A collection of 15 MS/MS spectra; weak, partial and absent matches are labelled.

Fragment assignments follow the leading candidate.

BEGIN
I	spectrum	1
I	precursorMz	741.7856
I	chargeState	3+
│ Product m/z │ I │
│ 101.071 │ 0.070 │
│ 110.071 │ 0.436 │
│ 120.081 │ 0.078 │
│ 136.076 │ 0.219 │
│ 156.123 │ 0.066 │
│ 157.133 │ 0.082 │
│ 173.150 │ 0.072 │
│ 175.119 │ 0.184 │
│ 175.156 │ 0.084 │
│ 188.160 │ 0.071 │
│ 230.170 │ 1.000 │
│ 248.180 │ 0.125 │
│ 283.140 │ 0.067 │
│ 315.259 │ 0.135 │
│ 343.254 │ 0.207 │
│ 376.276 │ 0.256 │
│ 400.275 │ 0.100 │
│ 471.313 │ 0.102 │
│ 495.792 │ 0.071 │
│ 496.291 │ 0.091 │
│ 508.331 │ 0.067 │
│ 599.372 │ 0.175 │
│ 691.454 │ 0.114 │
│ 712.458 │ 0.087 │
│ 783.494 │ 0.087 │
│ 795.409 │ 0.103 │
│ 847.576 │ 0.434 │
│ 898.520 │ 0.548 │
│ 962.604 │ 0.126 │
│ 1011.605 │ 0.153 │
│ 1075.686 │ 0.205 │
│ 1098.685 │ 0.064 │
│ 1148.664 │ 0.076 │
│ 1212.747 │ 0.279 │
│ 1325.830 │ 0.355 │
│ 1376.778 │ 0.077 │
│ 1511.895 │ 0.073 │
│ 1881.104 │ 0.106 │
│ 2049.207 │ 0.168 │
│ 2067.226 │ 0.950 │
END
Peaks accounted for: cleaved tag 230.17, b_7+ 898.52, immonium H 110.07, y_3+ 847.58, y_7+ 1325.83, y_6+ 1212.75, y_1+ 376.28, b_1+ 343.25, y_5+ 1075.69, b_4+ 599.37, b_8+ 1011.61, a_1+ 315.26, y_4+ 962.60, y_13+ 1881.10, b_3+ 471.31, b_2+ 400.28, b_5+ 712.46, b_6+ 783.49, b_11+ 1376.78, b_9+ 1148.66, y_9+ 1511.90, immonium Q 101.07
Call: [TMT6plex]-LGAQLADLHLDNK[TMT6plex]K[TMT6plex]
Chance of being right: 99%
Monoisotopic mass: 2222.3355 Da
Protein's organism: Homo sapiens
Order not shown by the fragments: N12-K13

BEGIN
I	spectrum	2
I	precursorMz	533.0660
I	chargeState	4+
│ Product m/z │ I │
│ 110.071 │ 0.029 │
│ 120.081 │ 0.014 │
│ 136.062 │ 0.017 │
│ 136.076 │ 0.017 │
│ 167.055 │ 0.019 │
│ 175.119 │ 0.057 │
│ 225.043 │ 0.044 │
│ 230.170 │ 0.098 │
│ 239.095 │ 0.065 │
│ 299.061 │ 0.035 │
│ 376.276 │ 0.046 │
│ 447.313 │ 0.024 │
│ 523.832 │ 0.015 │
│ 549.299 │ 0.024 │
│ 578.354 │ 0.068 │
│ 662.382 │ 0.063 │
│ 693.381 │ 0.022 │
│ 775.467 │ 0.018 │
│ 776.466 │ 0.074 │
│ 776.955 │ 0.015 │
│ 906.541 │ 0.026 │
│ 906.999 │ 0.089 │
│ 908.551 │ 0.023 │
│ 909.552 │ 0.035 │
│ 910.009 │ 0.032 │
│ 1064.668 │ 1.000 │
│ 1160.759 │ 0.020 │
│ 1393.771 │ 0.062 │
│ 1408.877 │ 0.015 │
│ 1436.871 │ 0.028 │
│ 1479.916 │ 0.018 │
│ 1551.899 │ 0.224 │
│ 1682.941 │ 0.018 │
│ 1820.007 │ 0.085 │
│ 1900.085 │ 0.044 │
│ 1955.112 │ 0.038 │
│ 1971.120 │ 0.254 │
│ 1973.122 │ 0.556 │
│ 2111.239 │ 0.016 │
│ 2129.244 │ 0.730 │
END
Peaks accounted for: precursor+ 2129.24, b_7+ 1551.90, cleaved tag 230.17, y_3+ 578.35, y_1+ 376.28, b_6+ 1436.87, y_2+ 447.31, y_4+ 693.38, b_4+ 1160.76, b_8+ 1682.94, a_6+ 1408.88, immonium F 120.08
Call: [TMT6plex]-EK[TMT6plex]SK[TMT6plex]FEDMAK[TMT6plex]
Chance of being right: 90%
Monoisotopic mass: 2128.2374 Da
Protein's organism: Homo sapiens
Order not shown by the fragments: E1-K4, F5-E6

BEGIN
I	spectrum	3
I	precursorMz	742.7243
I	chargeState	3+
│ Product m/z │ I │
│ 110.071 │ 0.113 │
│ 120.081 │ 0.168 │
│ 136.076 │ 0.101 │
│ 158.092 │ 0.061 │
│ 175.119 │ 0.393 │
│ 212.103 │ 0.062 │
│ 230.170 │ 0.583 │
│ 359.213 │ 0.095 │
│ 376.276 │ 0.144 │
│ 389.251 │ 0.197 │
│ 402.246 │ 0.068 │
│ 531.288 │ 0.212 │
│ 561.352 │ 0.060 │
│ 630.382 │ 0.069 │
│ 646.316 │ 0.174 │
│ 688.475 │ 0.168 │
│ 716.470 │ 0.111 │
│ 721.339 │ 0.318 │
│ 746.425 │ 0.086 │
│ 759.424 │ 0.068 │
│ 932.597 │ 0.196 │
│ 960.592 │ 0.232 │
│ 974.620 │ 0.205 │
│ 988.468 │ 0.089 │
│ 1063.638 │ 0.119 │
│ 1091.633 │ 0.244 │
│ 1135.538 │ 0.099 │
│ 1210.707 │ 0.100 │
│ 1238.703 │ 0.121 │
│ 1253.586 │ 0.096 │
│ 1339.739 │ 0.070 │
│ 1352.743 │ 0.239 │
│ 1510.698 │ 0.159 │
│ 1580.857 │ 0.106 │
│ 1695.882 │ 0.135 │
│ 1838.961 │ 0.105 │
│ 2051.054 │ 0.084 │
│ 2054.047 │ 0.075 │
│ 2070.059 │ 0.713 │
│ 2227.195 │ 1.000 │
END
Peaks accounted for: cleaved tag 230.17, y_1+ 175.12, b_5+ 1091.63, b_7+ 1352.74, b_4+ 960.59, y_4+ 531.29, a_4+ 932.60, y_5+ 646.32, a_2+ 688.48, immonium F 120.08, y_12+ 1510.70, b_10+ 1695.88, b_6+ 1238.70, a_5+ 1063.64, b_2+ 716.47, b_9+ 1580.86, a_6+ 1210.71, y_9+ 1135.54, b_1+ 359.21, y_8+ 988.47, y_3+ 402.25, y_1-NH3+ 158.09
Call: [TMT6plex]-EK[TMT6plex]PFMFNLDDENIR
Chance of being right: 99%
Monoisotopic mass: 2225.1556 Da
Protein's organism: Homo sapiens
Order not shown by the fragments: P3-F4, L8-D9, N12-I13

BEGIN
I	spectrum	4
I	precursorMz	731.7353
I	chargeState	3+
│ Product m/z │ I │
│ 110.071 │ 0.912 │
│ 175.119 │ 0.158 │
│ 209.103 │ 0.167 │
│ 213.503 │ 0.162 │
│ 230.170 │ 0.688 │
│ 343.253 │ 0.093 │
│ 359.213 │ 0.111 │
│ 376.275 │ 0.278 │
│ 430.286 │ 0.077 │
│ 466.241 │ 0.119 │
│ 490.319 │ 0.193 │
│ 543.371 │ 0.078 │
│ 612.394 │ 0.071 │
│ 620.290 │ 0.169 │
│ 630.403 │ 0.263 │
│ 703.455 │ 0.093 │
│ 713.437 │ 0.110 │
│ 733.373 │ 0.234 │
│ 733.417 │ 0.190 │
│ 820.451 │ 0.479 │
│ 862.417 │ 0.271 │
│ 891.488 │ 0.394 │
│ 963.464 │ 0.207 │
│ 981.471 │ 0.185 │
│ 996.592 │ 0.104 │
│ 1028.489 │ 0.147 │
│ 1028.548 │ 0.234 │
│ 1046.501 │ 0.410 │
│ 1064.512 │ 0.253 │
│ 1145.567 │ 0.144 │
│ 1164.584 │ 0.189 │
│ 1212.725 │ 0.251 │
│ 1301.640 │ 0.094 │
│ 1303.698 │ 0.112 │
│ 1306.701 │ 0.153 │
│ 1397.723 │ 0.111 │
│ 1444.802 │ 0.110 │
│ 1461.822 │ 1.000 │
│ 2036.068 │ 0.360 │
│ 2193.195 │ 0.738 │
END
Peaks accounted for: immonium H 110.07, precursor+ 2193.20, cleaved tag 230.17, y_8+ 1212.73, b_7-H2O+ 963.46, b_7+ 981.47, y_1+ 175.12, b_1+ 359.21, a_2+ 430.29
Call: [TMT6plex]-EVSSSFDHVIK[TMT6plex]ETTR
Chance of being right: 60%
Also possible: anything else (prob. 40%)

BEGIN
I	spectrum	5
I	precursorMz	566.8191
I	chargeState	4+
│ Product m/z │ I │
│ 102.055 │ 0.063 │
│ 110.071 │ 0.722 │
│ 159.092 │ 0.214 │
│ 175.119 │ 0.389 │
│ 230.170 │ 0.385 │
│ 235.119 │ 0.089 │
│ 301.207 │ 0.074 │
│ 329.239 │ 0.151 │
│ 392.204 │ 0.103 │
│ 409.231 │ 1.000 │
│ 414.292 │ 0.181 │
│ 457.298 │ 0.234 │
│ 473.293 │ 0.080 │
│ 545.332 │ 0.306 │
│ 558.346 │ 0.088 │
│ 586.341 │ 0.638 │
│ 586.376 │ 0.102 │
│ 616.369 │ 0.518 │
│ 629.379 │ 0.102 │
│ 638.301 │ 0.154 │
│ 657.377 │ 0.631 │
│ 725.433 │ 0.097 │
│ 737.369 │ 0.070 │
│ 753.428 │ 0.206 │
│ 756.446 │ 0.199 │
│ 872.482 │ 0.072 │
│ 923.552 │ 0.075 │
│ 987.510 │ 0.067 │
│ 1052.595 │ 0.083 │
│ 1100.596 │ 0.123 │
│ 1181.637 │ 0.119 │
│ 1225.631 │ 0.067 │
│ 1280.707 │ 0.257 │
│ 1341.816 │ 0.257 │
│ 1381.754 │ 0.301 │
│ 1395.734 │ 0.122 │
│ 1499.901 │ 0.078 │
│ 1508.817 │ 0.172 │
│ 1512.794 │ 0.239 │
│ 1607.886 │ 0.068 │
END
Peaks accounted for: y_3+ 409.23, immonium H 110.07, b_3+ 586.34, b_4+ 657.38, y_1+ 175.12, cleaved tag 230.17, y_8+ 1280.71, b_8+ 1341.82, b_2+ 457.30, immonium W 159.09, b_5+ 756.45, y_10+ 1508.82, y_5+ 638.30, b_1+ 329.24, y_9+ 1395.73, y_3-NH3+ 392.20, a_4+ 629.38, internal-LDK[TMT6plex] 586.38, internal-PH 235.12, a_3+ 558.35, internal-DK[TMT6plex] 473.29, y_6+ 737.37, y_11+ 1607.89, immonium E 102.06
Call: [TMT6plex]-VQEAVLDK[TMT6plex]WVNDPHR
Chance of being right: 99%
Monoisotopic mass: 2263.2479 Da
Protein's organism: Homo sapiens
Order not shown by the fragments: N11-D12, P13-H14

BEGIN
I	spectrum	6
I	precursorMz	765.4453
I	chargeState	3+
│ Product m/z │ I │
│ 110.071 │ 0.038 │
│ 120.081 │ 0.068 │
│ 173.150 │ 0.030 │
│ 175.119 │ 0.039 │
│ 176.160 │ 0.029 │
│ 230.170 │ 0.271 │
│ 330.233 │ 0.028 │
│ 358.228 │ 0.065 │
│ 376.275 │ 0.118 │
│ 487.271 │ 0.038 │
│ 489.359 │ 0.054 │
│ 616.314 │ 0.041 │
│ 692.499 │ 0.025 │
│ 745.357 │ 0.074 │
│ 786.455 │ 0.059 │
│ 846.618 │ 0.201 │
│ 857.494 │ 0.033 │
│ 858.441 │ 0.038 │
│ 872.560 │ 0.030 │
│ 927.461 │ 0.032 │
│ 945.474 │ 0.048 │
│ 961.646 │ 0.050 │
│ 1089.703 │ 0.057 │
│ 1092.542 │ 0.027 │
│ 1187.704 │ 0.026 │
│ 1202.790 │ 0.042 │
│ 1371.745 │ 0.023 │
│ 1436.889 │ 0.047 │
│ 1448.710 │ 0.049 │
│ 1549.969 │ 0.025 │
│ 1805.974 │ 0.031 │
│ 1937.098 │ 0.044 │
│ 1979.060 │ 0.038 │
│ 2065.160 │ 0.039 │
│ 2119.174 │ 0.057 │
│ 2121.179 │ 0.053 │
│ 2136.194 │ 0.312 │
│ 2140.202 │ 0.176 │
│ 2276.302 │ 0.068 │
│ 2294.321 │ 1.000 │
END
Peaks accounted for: precursor+ 2294.32, cleaved tag 230.17, y_3+ 846.62, y_1+ 376.28, b_4+ 745.36, immonium F 120.08, b_1+ 358.23, y_5+ 1089.70, y_2+ 489.36, y_4+ 961.65, b_10+ 1448.71, b_6+ 945.47, y_8+ 1436.89, y_12+ 1937.10, y_6+ 1202.79, b_3+ 616.31, b_2+ 487.27, b_5+ 858.44, b_6-H2O+ 927.46, b_11+ 1805.97, a_1+ 330.23, b_7+ 1092.54, y_9+ 1549.97
Call: [TMT6plex]-QEEELSFLQDK[TMT6plex]LK[TMT6plex]
Chance of being right: 99%
Monoisotopic mass: 2293.3138 Da
Protein's organism: Homo sapiens
Order not shown by the fragments: none

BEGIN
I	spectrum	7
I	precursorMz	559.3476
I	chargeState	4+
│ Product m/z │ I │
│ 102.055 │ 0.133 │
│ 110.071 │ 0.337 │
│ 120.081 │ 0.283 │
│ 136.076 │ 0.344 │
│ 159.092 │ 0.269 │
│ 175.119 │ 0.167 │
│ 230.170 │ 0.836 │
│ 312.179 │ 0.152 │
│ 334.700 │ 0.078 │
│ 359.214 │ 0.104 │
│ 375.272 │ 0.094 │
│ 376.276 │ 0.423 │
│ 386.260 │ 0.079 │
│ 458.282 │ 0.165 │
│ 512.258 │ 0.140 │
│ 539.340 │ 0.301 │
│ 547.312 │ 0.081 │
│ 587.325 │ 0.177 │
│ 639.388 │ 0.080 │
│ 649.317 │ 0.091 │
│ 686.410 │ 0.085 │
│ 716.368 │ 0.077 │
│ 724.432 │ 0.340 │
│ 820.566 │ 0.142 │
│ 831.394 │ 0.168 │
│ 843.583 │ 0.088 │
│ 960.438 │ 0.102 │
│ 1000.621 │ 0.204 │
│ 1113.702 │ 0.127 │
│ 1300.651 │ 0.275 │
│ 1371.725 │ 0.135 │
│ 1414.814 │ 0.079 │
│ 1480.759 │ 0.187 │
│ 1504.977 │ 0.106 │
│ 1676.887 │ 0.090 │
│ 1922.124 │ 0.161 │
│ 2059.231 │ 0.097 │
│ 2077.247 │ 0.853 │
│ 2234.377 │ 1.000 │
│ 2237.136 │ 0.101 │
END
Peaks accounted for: precursor+ 2234.38, cleaved tag 230.17, y_1+ 376.28, immonium W 159.09, b_5+ 1000.62, y_3+ 820.57, immonium E 102.06, b_8+ 1414.81
Call: [TMT6plex]-K[TMT6plex]GNLEWLDK[TMT6plex]SK[TMT6plex]
Chance of being right: 90%
Monoisotopic mass: 2233.3606 Da
Protein's organism: Homo sapiens
Order not shown by the fragments: K1-E5, W6-D8, K9-S10

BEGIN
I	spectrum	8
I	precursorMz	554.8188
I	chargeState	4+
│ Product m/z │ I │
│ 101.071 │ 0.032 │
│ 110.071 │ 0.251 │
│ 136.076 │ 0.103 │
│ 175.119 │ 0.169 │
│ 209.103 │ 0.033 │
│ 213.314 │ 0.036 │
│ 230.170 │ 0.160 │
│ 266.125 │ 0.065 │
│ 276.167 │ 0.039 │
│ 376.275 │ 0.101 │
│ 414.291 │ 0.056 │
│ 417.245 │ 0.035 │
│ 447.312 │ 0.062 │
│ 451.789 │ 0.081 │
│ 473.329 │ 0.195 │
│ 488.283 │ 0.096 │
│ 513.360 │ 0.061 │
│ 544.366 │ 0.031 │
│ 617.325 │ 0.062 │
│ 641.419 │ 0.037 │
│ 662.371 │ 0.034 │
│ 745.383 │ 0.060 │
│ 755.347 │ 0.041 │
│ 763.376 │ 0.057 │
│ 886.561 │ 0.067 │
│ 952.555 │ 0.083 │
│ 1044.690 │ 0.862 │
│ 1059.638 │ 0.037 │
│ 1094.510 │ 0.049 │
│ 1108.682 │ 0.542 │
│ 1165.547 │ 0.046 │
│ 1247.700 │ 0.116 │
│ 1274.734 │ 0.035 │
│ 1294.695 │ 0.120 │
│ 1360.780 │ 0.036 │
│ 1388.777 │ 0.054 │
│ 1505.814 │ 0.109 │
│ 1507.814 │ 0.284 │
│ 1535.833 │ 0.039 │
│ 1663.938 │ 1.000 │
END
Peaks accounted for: immonium H 110.07, y_2+ 473.33, cleaved tag 230.17, b_10+ 1294.70, y_1+ 376.28, b_3+ 513.36, b_2+ 414.29, b_12+ 1535.83, b_4+ 641.42, immonium Q 101.07, y_3+ 544.37
Call: [TMT6plex]-LAVQNSSLHDIQHAPK[TMT6plex]
Chance of being right: 99%
Monoisotopic mass: 2215.2479 Da
Protein's organism: Homo sapiens
Order not shown by the fragments: L1-A2, N5-D10, I11-Q12

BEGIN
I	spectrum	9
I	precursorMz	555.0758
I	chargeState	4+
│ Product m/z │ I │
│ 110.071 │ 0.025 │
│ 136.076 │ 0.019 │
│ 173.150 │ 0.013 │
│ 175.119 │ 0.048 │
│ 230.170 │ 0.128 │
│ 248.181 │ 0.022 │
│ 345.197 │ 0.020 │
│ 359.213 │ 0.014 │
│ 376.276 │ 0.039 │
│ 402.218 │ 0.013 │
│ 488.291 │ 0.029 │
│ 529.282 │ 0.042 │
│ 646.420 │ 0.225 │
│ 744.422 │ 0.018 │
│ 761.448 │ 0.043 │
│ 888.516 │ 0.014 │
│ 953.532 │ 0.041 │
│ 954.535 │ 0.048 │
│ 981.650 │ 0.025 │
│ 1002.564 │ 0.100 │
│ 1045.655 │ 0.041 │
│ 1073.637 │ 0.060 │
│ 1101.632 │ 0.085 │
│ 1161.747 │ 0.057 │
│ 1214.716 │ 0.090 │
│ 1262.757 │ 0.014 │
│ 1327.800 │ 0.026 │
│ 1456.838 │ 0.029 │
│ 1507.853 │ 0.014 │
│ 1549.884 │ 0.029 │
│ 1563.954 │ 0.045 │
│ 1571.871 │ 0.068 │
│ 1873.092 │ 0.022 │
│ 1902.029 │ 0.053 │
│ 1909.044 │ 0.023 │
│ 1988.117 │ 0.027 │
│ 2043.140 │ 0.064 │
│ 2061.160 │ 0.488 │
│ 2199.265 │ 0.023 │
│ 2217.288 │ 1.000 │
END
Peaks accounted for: precursor+ 2217.29, y_4+ 646.42, cleaved tag 230.17, b_5+ 1002.56, b_7+ 1214.72, b_6+ 1101.63, b_10+ 1571.87, a_6+ 1073.64, y_1+ 175.12, y_5+ 761.45, b_9+ 1456.84, b_8+ 1327.80, y_13+ 1873.09, b_1+ 345.20, y_5-NH3+ 744.42, b_4+ 888.52
Call: [TMT6plex]-DEK[TMT6plex]GNVLLEDGK[TMT6plex]GR
Chance of being right: 99%
Monoisotopic mass: 2216.2733 Da
Protein's organism: Homo sapiens
Order not shown by the fragments: E2-G4, G11-G13

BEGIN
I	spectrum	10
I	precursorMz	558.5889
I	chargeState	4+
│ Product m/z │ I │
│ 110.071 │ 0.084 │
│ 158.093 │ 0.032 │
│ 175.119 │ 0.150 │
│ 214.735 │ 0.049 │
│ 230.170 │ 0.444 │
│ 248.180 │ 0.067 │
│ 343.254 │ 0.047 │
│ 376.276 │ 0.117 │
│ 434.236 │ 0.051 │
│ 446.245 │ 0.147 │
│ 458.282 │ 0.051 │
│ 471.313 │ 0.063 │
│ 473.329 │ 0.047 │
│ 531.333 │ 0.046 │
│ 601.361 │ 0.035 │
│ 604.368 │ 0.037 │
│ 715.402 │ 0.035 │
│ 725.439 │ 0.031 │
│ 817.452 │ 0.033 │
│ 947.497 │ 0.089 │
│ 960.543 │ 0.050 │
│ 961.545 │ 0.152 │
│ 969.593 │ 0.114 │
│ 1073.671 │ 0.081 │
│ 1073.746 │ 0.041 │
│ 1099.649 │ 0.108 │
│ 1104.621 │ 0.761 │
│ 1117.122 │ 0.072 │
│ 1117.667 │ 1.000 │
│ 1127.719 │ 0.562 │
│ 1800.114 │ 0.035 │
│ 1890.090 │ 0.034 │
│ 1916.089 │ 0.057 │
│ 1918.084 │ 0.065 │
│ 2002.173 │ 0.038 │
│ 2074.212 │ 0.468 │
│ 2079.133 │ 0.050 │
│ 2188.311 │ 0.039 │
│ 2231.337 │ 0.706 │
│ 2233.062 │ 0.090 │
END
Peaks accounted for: y_8+ 1104.62, precursor+ 2231.34, b_7+ 1127.72, cleaved tag 230.17, y_1+ 175.12, b_13-H2O++ 969.59, b_3+ 471.31, y_4+ 434.24, b_1+ 343.25, y_1-NH3+ 158.09
Call: [TMT6plex]-LGAIAK[TMT6plex]DPK[TMT6plex]SETGTR
Chance of being right: 90%
Monoisotopic mass: 2230.3254 Da
Protein's organism: Homo sapiens
Order not shown by the fragments: G2-A3, I4-D7, P8-E11, T12-T14

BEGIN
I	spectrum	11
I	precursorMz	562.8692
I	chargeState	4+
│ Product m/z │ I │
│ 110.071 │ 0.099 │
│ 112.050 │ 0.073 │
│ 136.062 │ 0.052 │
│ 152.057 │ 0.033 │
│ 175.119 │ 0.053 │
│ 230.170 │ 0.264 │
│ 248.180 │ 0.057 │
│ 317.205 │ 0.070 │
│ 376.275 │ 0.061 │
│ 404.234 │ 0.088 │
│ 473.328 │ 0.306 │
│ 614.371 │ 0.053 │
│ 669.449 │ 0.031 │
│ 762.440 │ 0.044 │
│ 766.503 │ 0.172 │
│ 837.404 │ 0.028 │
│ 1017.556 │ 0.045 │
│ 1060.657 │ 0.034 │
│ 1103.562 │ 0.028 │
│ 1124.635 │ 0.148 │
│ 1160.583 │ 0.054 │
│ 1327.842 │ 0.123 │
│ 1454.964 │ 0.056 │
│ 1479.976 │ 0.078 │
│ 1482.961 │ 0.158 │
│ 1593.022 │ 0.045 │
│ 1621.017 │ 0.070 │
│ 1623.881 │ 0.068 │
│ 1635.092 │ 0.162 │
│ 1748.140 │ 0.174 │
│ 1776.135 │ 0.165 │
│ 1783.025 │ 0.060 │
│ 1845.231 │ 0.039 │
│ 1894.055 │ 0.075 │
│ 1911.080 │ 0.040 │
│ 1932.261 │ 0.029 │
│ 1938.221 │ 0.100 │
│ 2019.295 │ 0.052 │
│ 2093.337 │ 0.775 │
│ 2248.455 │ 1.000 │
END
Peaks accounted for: precursor+ 2248.46, y_2+ 473.33, cleaved tag 230.17, a_11+ 1748.14, y_5+ 766.50, b_11+ 1776.14, y_9+ 1635.09, b_8+ 1482.96, b_2+ 404.23, b_1+ 317.21, y_1+ 376.28, a_8+ 1454.96, b_4+ 614.37, y_11+ 1845.23, y_4+ 669.45, y_12+ 1932.26
Call: [TMT6plex]-SSPLPGK[TMT6plex]K[TMT6plex]PPVPK[TMT6plex]
Chance of being right: 99%
Monoisotopic mass: 2247.4490 Da
Protein's organism: Homo sapiens
Order not shown by the fragments: P3-L4, P5-K8, P10-V11

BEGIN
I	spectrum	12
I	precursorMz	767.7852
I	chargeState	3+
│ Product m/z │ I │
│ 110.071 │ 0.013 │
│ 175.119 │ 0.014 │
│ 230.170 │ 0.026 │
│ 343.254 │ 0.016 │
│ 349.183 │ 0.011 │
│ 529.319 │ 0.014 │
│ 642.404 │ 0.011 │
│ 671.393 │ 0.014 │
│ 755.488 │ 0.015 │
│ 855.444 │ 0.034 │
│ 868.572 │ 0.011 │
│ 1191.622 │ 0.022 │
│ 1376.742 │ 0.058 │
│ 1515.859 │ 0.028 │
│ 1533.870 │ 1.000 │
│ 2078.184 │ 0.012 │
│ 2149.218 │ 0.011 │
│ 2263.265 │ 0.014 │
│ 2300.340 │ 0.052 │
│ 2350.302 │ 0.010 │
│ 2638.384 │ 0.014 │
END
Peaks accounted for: cleaved tag 230.17, y_1+ 175.12, b_4+ 671.39, immonium H 110.07
Call: [TMT6plex]-VINDPIHGHIELHPLLVR
Chance of being right: 60%
Also possible: anything else (prob. 40%)

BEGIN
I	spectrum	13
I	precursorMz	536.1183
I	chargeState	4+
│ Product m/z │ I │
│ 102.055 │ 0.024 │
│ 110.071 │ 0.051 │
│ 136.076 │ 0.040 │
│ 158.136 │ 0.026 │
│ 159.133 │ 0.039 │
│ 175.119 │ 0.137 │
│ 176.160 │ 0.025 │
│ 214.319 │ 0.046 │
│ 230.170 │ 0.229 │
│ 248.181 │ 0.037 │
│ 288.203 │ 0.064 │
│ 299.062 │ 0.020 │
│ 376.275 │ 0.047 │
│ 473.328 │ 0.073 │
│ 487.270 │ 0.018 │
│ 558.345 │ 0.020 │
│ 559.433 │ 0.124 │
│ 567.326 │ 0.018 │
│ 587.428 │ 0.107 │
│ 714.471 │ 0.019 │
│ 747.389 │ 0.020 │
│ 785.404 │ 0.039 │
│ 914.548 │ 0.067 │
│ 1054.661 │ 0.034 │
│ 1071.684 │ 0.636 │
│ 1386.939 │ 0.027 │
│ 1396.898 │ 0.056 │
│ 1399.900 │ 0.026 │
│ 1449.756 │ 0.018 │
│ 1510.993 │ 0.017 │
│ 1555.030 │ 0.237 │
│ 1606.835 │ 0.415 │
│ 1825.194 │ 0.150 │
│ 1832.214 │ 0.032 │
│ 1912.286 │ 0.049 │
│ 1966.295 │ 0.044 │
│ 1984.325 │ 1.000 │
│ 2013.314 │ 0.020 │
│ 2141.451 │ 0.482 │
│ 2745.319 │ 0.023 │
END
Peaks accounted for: precursor+ 2141.45, y_9+ 1555.03, cleaved tag 230.17, a_1+ 559.43, b_1+ 587.43, y_2+ 473.33, y_1+ 376.28, y_7+ 1386.94
Call: [TMT6plex]-K[TMT6plex]PAGAAK[TMT6plex]K[TMT6plex]PK[TMT6plex]
Chance of being right: 90%
Monoisotopic mass: 2140.4434 Da
Order not shown by the fragments: P2-A3, G4-K8

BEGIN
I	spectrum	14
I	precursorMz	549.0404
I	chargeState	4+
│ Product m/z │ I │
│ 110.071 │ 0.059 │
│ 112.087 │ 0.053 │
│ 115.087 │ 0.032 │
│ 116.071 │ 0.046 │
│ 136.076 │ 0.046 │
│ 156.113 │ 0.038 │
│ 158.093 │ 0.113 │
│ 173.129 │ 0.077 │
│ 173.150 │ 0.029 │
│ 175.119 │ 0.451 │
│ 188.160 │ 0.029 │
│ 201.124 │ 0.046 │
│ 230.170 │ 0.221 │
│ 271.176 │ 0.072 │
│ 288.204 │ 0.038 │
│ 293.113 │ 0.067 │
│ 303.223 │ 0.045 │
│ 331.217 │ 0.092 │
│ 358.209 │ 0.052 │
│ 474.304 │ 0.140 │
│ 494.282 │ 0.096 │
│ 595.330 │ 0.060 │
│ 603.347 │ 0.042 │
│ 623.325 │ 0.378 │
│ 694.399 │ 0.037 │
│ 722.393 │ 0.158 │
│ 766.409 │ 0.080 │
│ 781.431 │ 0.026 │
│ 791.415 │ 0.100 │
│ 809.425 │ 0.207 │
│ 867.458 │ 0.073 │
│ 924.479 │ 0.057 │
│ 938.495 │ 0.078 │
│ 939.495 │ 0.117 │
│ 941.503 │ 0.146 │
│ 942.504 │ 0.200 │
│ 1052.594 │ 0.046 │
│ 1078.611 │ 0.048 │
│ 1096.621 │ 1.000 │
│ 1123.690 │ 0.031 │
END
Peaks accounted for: y_1+ 175.12, cleaved tag 230.17, y_1-NH3+ 158.09, immonium H 110.07, immonium R-NH3 112.09
Call: [TMT6plex]-RAPAPGTLQDGLC[Carbamidomethyl]HSLDR
Chance of being right: 60%
Also possible: anything else (prob. 40%)

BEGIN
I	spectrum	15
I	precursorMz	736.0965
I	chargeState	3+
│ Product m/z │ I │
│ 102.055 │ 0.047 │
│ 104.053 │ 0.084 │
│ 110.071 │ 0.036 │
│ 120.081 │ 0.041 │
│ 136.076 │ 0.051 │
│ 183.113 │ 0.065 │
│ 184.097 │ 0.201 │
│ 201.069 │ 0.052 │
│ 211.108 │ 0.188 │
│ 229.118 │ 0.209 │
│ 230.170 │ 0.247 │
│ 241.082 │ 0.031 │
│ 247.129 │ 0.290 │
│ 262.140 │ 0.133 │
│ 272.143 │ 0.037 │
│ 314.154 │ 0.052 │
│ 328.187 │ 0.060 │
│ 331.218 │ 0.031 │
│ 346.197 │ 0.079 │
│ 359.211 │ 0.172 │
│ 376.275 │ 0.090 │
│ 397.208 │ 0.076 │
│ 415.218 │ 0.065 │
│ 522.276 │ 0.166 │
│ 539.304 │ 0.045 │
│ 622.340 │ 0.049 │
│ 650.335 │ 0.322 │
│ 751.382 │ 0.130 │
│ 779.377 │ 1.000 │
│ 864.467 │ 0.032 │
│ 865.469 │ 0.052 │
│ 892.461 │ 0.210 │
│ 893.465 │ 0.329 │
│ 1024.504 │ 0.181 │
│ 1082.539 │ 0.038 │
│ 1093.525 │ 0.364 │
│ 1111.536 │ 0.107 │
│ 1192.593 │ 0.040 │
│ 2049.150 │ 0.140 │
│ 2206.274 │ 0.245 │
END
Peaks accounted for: cleaved tag 230.17, precursor+ 2206.27, y_1+ 376.28, immonium Y 136.08, immonium E 102.06, immonium F 120.08
Call: [TMT6plex]-FSQFLETEYK[TMT6plex]VK[TMT6plex]
Chance of being right: 60%
Also possible: anything else (prob. 40%)

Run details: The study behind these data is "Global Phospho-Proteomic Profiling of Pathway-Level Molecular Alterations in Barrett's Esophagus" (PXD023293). Source species: Homo sapiens. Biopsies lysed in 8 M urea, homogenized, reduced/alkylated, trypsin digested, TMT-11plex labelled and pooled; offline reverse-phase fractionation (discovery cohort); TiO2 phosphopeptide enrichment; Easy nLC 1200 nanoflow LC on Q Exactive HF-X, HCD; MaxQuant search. Protease for the digest: trypsin. The measurements were made on Q Exactive HF-X. Fragment m/z values are singly charged equivalents where a charge could be assigned, and as recorded otherwise.